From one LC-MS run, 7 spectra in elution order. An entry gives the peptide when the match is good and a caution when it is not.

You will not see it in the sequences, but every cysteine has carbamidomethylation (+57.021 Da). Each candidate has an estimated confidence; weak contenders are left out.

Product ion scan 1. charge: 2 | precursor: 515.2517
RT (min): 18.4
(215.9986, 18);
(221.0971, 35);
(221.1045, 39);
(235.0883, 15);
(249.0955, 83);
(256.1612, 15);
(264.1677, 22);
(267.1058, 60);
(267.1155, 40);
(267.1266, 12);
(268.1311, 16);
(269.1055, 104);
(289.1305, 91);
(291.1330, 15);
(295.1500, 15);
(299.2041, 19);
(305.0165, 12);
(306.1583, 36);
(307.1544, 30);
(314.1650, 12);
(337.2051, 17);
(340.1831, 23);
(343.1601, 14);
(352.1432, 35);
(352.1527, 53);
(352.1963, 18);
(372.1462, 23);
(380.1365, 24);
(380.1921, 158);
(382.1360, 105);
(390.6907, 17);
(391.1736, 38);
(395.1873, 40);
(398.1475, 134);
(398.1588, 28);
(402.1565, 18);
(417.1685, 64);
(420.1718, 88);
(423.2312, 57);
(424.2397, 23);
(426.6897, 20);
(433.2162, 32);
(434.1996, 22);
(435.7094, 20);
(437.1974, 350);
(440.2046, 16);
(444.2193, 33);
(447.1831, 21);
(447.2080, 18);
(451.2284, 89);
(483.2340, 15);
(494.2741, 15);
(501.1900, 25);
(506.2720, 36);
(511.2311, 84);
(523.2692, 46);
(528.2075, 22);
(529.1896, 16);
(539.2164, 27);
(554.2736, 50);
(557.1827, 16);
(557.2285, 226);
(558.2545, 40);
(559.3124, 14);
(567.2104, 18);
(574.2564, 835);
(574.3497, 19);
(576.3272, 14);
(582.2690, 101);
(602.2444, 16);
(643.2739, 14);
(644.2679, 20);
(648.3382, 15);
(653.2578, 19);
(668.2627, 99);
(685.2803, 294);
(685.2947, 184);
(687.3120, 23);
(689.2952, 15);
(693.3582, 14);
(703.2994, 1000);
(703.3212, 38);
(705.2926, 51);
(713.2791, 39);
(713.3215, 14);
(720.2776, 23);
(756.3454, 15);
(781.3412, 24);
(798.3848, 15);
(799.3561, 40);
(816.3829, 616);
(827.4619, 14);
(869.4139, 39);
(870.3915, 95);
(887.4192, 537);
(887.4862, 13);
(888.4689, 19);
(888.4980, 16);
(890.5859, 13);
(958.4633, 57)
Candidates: {"AAALEHMMR": 0.99}
Formula: C42H72N14O12S2
Share of listed intensity explained: 68%
Cleavages seen: 7 of 8
From protein: Biotinidase (LOC115173883, A0A674CHU7)
Protein positions: 57-65
Annotation: 703.2994 -> y5; 574.2564 -> y4; 816.3829 -> y6; 887.4192 -> y7; 437.1974 -> y3; 557.2285 -> y4-NH3; 685.2947 -> y5-H2O; 380.1921 -> int LEH; 398.1475 -> int EHM; 269.1055 -> int HM; 870.3915 -> y7-NH3; 289.1305 -> y2-NH3; 451.2284 -> int ALEH; 420.1718 -> y3-NH3; 511.2311 -> int LEHM; 249.0955 -> int EH-H2O; 267.1058 -> int EH; 958.4633 -> y8; 352.1527 -> y5++; 799.3561 -> y6-NH3; 869.4139 -> y7-H2O; 306.1583 -> y2; 380.1365 -> int EHM-H2O; 529.1896 -> int EHMM

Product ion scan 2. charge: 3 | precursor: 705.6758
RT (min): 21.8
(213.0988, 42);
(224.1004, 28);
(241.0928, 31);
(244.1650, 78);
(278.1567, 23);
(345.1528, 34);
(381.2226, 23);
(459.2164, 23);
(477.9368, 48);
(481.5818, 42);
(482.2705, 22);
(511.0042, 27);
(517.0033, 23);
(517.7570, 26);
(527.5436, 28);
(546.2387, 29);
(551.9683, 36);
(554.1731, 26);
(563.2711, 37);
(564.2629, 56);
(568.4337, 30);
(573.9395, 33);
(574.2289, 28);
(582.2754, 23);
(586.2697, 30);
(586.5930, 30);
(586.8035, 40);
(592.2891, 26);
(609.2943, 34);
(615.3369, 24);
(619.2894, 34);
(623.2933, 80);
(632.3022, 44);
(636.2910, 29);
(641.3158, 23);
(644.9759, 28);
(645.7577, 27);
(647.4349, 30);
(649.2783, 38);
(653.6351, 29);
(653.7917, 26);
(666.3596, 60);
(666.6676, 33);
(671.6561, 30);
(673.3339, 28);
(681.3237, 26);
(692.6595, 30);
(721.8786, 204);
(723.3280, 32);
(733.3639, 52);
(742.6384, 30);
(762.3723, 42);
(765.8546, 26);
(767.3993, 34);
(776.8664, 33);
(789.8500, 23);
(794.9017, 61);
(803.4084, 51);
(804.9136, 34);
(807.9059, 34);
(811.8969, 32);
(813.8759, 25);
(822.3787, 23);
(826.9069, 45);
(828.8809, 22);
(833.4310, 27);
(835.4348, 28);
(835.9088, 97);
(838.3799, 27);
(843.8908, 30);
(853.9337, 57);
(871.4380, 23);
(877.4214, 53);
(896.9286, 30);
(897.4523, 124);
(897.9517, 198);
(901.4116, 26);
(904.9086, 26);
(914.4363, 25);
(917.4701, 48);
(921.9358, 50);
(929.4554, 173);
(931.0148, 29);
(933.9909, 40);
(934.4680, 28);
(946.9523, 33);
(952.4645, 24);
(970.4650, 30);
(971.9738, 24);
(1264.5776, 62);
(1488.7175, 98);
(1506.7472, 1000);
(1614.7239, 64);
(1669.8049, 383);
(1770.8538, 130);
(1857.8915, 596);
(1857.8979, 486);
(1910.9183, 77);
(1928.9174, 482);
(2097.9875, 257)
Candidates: {"WASTYPQRPNM(ox)TPSTHPK": 0.99}
Formula: C93H139N27O28S
Share of listed intensity explained: 51%
Cleavages seen: 13 of 17
Annotation: 1506.7472 -> y13; 1857.8915 -> y16; 1928.9174 -> y17; 1669.8049 -> y14; 897.9517 -> y16-CH4SO++ isotope; 929.4554 -> y16++; 1770.8538 -> y15; 897.4523 -> y16-CH4SO++; 1488.7175 -> y13-H2O; 244.1650 -> y2; 1910.9183 -> y17-H2O; 666.3596 -> y6; 877.4214 -> y15-NH3++; 826.9069 -> y14-NH3++; 563.2711 -> y10++; 345.1528 -> b3; 767.3993 -> y7; 592.2891 -> b10-H2O++; 914.4363 -> y8; 381.2226 -> y3; 641.3158 -> y11++; 482.2705 -> y4

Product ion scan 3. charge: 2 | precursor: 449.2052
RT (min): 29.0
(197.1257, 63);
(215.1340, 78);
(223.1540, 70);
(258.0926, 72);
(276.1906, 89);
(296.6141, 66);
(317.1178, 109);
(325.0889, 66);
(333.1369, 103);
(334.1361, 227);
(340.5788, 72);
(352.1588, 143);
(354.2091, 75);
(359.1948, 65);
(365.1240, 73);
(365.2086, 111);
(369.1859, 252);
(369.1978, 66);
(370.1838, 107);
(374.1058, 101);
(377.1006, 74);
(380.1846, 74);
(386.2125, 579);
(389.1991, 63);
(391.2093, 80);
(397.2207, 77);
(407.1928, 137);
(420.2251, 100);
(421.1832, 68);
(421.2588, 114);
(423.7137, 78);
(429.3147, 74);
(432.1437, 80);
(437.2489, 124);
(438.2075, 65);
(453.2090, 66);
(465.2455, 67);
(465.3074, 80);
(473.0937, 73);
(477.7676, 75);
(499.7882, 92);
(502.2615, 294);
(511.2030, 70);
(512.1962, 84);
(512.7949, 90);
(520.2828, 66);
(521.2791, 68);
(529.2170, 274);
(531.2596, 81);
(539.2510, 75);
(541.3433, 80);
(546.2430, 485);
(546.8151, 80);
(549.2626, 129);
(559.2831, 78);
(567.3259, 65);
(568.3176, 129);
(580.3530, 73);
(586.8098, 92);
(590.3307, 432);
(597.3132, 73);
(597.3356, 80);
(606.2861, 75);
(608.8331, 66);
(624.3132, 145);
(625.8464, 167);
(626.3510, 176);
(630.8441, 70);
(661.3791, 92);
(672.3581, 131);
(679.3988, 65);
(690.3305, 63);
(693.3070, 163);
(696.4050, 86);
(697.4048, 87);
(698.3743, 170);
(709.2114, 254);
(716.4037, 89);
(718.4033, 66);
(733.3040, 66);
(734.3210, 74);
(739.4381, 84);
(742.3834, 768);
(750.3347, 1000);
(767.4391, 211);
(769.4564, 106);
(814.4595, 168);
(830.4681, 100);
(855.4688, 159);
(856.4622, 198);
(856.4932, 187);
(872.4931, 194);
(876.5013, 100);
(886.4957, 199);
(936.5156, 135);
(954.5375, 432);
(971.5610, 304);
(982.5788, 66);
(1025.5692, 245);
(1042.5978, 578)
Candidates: {"FGFCPNR": 0.90}
Formula: C40H56N12O10S
Share of listed intensity explained: 22%
Cleavages seen: 4 of 6
Annotation: 750.3347 -> y6; 386.2125 -> y3; 546.2430 -> y4; 529.2170 -> y4-NH3; 369.1859 -> y3-NH3; 693.3070 -> y5; 352.1588 -> b3; 512.1962 -> b4; 365.1240 -> int GFC; 733.3040 -> y6-NH3

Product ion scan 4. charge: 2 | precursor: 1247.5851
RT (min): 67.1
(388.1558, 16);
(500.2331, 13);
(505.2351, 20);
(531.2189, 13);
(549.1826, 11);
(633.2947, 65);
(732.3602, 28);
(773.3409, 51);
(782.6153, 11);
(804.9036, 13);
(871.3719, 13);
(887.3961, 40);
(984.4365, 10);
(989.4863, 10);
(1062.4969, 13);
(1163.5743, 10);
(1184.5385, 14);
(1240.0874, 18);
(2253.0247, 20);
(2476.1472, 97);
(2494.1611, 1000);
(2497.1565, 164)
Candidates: {"EIEGACINPTVM(ox)NGFIVQSNER": 0.45, "EIEGACINPTVM(ox)NGFLVQSNER": 0.45}
Mass alone cannot separate the I and L versions.
Annotation (best match): 2494.1611 -> prec; 633.2947 -> y5; 773.3409 -> b7; 887.3961 -> b8; 732.3602 -> y6; 505.2351 -> y4; 1184.5385 -> b11; 500.2331 -> b5; 1163.5743 -> y10; 984.4365 -> b9

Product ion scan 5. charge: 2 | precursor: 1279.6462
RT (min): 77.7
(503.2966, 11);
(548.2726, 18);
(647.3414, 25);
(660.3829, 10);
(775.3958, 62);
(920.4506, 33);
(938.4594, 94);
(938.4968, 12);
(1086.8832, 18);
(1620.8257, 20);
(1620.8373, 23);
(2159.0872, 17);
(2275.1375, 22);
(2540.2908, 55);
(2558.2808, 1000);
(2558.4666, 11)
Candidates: {"ALTDFVQYPAVQSGGTYTGVSQLR": 0.60}
Annotation: 2558.2808 -> prec; 938.4594 -> b8; 775.3958 -> b7; 920.4506 -> b8-H2O; 647.3414 -> b6; 1620.8373 -> y16; 548.2726 -> b5; 503.2966 -> y4

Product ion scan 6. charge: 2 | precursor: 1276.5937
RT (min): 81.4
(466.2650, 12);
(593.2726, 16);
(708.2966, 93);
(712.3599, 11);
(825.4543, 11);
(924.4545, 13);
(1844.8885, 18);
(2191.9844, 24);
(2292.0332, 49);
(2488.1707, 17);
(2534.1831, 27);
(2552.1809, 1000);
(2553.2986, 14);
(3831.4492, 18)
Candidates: {"FLTCADPSLQCDYGVIM(ox)VYGVK": 0.90}
Formula: C113H174N26O35S3
Share of listed intensity explained: 91%
Cleavages seen: 6 of 21
Annotation: 2552.1809 -> prec; 708.2966 -> b6; 2292.0332 -> y20; 1844.8885 -> y16; 593.2726 -> b5; 466.2650 -> y4; 825.4543 -> y7; 712.3599 -> y6

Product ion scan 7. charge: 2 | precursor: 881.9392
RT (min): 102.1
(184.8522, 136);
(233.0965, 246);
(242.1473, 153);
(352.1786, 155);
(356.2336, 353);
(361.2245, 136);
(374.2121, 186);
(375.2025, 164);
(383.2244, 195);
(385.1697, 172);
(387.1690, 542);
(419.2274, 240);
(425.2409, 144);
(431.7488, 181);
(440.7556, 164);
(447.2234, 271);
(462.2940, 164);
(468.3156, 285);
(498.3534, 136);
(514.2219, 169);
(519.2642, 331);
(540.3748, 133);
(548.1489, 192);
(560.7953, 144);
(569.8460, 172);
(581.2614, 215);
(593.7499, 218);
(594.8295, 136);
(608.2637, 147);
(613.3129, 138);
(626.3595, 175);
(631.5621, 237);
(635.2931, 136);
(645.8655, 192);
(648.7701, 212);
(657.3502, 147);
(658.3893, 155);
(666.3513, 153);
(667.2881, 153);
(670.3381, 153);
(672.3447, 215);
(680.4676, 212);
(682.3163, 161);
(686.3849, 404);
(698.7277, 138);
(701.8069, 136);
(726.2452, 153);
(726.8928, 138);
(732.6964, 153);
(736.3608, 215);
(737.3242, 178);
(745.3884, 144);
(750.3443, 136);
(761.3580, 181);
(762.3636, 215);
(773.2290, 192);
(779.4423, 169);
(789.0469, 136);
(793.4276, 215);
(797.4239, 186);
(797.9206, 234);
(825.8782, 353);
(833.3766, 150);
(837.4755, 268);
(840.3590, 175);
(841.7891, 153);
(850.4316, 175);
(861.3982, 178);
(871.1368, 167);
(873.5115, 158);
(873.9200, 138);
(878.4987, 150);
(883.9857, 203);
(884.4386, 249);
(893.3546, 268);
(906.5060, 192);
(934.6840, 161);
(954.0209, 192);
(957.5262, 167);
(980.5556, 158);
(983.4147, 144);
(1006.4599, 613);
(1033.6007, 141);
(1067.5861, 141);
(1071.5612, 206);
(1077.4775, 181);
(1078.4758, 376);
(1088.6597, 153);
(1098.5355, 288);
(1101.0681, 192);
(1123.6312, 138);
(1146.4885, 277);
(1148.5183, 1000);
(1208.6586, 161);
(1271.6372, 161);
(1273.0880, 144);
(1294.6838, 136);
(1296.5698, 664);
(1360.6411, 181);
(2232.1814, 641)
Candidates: {"LQIIM(ox)AALDESDNWK": 0.90}
Formula: C77H123N19O26S
Share of listed intensity explained: 14%
Cleavages seen: 6 of 14
From protein: Vitellogenin (LOC115192166, A0A674F724)
Protein positions: 1232-1246
Annotation: 1148.5183 -> y10; 686.3849 -> b6; 468.3156 -> b4; 447.2234 -> y3; 893.3546 -> y7; 761.3580 -> y13++; 1077.4775 -> y9; 658.3893 -> a6; 242.1473 -> b2

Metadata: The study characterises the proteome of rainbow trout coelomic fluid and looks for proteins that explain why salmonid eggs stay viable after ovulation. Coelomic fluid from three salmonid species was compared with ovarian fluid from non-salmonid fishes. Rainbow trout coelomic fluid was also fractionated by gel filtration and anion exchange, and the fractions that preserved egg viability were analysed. Proteins were digested with trypsin. The instrument in this experiment was timsTOF Pro.